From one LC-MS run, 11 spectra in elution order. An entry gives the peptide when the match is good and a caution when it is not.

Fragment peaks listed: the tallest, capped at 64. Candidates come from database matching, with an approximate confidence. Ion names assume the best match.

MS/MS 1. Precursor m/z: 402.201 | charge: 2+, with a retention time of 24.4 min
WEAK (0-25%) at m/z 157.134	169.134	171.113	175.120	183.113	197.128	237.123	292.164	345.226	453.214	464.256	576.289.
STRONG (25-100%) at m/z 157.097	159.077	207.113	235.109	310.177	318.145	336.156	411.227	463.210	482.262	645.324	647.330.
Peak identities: 645.32 y5 | 482.26 y4 | 310.18 y2 | 411.23 y3 | 159.08 b2 | 207.11 internal-AY-CO | 336.16 internal-YAT | 318.15 internal-YAT-H2O | 235.11 internal-AY | 464.26 y4-H2O | 292.16 y2-H2O
Shortlist: {"SAYATYK": "fair"}
Measured neutral mass: 802.387 Da

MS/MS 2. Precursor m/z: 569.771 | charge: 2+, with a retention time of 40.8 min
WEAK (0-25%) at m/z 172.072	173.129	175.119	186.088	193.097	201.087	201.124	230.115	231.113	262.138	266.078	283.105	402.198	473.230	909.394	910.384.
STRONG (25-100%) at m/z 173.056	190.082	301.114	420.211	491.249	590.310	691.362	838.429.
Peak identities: no ion series assigned
Shortlist: no reliable match
Measured neutral mass: 1137.527 Da

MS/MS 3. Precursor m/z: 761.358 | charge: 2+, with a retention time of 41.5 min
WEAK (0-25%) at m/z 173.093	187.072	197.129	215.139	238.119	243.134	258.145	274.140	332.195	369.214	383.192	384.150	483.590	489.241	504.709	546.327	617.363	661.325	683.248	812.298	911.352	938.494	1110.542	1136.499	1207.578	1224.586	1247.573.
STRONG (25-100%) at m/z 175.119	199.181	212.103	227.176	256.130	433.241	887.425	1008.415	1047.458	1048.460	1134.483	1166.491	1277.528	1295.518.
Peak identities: 199.18 a2 | 1008.42 y8 | 256.13 internal-GTP | 1295.52 y11 | 1166.49 y10 | 227.18 b2 | 1277.53 y11-H2O | 911.35 y7 | 238.12 internal-GTP-H2O | 812.30 y6 | 683.25 y5 | 504.71 y8 2+
Shortlist: {"IIEGTPVEC[Carbamidomethyl]SEC[Carbamidomethyl]K": "fair"}
Measured neutral mass: 1520.701 Da

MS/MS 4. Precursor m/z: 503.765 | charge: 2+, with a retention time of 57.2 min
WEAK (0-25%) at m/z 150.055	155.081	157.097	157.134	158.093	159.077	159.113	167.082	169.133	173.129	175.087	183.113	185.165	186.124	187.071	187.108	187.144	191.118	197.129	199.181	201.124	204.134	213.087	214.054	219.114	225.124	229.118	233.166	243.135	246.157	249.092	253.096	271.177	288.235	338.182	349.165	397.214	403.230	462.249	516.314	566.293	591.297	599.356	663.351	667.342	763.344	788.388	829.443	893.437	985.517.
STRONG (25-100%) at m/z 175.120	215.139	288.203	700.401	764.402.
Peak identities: 288.20 y2 | 215.14 a2 | 175.12 y1 | 700.40 y6-CH4SO | 764.40 y6 | 516.31 y4 | 243.14 b2 | 403.23 y3 | 201.12 internal-ID-CO | 829.44 y7-CH4SO | 249.09 internal-TM[Oxidation] | 663.35 y5 | 893.44 y7 | 158.09 y1-NH3 | 229.12 internal-ID | 599.36 y5-CH4SO | 225.12 b2-H2O | 271.18 y2-NH3
Shortlist: {"LETM[Oxidation]IDIR": "firm"}
Modified residues: oxidation on M4; Bonds covered: 7 of 7; Measured neutral mass: 1005.515 Da; Order not fixed by the main ion series: none

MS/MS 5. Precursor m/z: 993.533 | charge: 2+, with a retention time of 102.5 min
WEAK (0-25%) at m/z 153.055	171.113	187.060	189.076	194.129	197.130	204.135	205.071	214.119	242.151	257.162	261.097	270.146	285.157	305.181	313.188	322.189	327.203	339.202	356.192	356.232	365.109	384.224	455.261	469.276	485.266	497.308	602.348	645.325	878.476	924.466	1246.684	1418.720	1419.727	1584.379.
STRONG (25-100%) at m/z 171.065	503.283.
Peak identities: no ion series assigned
Shortlist: unidentified
Measured neutral mass: 1985.051 Da

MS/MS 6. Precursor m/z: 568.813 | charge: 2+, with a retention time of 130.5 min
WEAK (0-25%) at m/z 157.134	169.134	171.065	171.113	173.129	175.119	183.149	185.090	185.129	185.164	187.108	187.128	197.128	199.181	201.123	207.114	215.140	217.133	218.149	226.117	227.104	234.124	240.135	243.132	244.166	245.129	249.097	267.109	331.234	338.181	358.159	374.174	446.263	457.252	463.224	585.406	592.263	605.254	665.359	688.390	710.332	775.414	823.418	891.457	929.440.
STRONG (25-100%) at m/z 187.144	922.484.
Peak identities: 187.14 a2 | 922.48 y8 | 775.41 y7 | 215.14 b2 | 201.12 y2-NH3 | 218.15 y2 | 331.23 y3 | 446.26 y4 | 688.39 y6 | 358.16 internal-LED | 157.13 internal-IA-CO | 185.13 internal-IA | 243.13 internal-LE | 197.13 b2-H2O
Shortlist: {"TIFSLEDIAK": "good"}
Modified residues: none; Bonds covered: 6 of 9; Measured neutral mass: 1135.611 Da; Order not fixed by the main ion series: T1-I2, L5-E6, A9-K10

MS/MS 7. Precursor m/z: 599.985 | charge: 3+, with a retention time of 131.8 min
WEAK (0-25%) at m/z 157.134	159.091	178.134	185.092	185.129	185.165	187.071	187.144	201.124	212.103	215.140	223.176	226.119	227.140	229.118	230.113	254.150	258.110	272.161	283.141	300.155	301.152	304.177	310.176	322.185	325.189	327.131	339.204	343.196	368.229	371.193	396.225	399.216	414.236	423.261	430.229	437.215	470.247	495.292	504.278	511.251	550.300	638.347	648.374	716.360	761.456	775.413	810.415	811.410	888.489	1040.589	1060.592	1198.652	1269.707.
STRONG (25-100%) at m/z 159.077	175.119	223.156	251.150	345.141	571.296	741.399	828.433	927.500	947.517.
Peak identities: no ion series assigned
Shortlist: none found
Measured neutral mass: 1796.933 Da

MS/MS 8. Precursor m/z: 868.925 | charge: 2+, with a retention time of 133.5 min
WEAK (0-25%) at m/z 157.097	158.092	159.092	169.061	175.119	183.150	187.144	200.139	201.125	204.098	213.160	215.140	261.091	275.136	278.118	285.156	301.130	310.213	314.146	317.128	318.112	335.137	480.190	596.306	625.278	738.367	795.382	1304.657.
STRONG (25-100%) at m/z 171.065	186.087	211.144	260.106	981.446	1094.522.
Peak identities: no ion series assigned
Shortlist: unassigned
Measured neutral mass: 1735.835 Da

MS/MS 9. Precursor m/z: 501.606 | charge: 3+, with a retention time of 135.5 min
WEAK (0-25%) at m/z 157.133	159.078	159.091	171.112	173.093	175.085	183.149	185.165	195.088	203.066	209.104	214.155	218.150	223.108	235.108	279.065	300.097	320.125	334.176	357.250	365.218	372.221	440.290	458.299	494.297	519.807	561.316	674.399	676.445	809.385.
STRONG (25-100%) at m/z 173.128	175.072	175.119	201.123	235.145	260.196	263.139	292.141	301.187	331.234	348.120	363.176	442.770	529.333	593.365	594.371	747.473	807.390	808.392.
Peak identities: 175.07 a2 | 363.18 internal-PGHA | 747.47 y7 | 201.12 y2-NH3 | 442.77 y8 2+ | 348.12 b3-H2O | 292.14 internal-PGH | 519.81 y10 2+ | 218.15 y2 | 676.45 y6 | 203.07 b2 | 561.32 internal-PGHAVV | 365.22 y3
Shortlist: {"DSYVPGHAVVLFAK": "good"}
Modified residues: none; Bonds covered: 7 of 13; Measured neutral mass: 1501.796 Da; Order not fixed by the main ion series: D1-S2, Y3-V4, P5-G6, V9-L11, A13-K14

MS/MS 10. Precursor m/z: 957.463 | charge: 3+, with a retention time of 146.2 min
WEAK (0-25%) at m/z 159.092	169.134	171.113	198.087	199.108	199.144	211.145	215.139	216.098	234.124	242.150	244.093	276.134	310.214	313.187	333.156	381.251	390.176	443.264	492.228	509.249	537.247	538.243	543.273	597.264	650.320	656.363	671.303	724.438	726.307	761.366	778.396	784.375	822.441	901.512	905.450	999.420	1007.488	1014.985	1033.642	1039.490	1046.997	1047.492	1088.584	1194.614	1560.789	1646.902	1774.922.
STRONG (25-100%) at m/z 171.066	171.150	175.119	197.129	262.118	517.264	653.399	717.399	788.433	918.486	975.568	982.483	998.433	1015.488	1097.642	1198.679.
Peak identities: 982.48 y7 | 918.49 y7-CH4SO | 262.12 b2 | 175.12 y1 | 159.09 imm W | 537.25 b5 | 1047.49 y17 2+ isotope | 726.31 internal-PPSWEE | 1047.00 y17 2+ | 784.38 y5 | 276.13 internal-FAG | 333.16 b3 | 390.18 b4 | 1088.58 y9-CH4SO | 234.12 a2 | 761.37 b7-NH3 | 597.26 internal-PPSWE | 650.32 b6 | 778.40 b7 | 509.25 a5 | 671.30 y4
Shortlist: {"NFAGFIQPPSWEETNGLPTLYWM[Oxidation]R": "good"}
Modified residues: oxidation on M23; Bonds covered: 10 of 23; Measured neutral mass: 2869.367 Da; Order not fixed by the main ion series: N1-F2, P8-L17, P18-T19, Y21-M23

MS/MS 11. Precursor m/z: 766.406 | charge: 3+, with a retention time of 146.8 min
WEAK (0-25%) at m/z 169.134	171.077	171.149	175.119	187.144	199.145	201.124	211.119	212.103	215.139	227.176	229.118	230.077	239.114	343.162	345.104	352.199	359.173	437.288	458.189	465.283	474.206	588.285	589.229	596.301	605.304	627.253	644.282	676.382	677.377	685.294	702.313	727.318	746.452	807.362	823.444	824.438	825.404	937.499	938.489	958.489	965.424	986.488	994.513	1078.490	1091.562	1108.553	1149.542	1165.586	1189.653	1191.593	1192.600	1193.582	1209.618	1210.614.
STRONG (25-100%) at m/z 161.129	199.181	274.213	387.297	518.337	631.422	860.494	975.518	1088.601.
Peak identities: no ion series assigned
Shortlist: no reliable match
Measured neutral mass: 2296.196 Da

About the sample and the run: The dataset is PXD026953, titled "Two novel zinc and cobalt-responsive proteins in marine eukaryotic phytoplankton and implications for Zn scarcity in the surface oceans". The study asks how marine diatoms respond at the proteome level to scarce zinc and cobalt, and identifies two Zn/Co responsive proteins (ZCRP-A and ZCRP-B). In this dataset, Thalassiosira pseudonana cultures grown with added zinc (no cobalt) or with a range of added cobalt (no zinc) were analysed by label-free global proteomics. Log-phase biomass pooled from duplicate cultures; SDS/HEPES lysis, DTT/iodoacetamide, magnetic bead (SP3-like) cleanup, overnight trypsin digestion; reverse-phase LC-MS/MS on a Q Exactive, technical triplicate injections, spectral counting. Experimental condition: organism: Thalassiosira pseudonana; strain: CCMP1335; material: whole cells; treatment: cobalt added (no zinc); time: log phase; medium: EDTA-buffered trace metal seawater medium. Digestion enzyme: trypsin. Instrument: Q Exactive.